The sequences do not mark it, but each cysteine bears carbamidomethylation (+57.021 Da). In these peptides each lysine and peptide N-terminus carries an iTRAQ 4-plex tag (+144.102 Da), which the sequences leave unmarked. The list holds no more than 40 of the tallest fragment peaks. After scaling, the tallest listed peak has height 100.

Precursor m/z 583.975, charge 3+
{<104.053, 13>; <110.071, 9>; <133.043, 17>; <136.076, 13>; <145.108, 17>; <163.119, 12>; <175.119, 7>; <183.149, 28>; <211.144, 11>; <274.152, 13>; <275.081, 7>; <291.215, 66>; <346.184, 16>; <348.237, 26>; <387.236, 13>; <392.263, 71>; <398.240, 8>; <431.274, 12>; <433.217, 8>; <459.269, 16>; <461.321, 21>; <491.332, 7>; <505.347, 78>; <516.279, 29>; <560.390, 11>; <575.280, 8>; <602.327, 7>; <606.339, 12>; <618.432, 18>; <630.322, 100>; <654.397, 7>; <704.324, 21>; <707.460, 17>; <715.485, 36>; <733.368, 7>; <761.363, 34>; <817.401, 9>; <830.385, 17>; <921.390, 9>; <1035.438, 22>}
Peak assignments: 104.053 is imm(M) | 133.043 is imm(C(cam)) | 145.108 is tag ion | 183.149 is internal PI-CO | 211.144 is internal PI | 274.152 is b1 | 275.081 is internal CN | 291.215 is y1 | 387.236 is b2 | 392.263 is y2 | 505.347 is y3 | 516.279 is b3 | 602.327 is a4 | 618.432 is y4 | 630.322 is b4 | 715.485 is y5 | 733.368 is a5 | 761.363 is b5 | 921.390 is b6 | 1035.438 is b7
Potential peptides:
1. ELENMCNPIITK | 0.99
Modifications: only the fixed ones
Calculated monoisotopic mass: 1748.9045 Da
Share of listed intensity explained: 70%
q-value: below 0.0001

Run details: The biological material was derived from Mus musculus. The sample: material: sperm; itraq mix: Cmtm4 knockout and wild type. The proteins underwent trypsin digestion. For these measurements the instrument was Q Exactive.